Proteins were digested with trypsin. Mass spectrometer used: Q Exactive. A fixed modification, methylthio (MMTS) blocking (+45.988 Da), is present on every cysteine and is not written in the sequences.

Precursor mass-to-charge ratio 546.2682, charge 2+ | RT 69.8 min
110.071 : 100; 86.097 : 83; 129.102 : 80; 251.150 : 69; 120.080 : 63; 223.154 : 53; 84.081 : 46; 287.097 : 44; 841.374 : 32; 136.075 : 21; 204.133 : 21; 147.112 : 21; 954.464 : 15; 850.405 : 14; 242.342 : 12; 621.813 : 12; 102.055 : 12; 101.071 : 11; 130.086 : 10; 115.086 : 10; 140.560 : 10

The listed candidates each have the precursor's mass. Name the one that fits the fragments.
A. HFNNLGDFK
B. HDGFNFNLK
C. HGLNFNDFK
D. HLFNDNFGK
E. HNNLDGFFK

It is D, HLFNDNFGK. Matched b and y ions per candidate: 2 for A, 2 for B, 2 for C, 5 for D and 2 for E.

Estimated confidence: 0.99
Interpreted peaks: 84.081 (K-NH3 immonium), 86.097 (L/I immonium), 110.071 (H immonium), 120.080 (F immonium), 129.102 (y1-H2O), 130.086 (y1-NH3), 147.112 (y1), 204.133 (y2), 223.154 (a2), 251.150 (b2), 841.374 (y7), 954.464 (y8)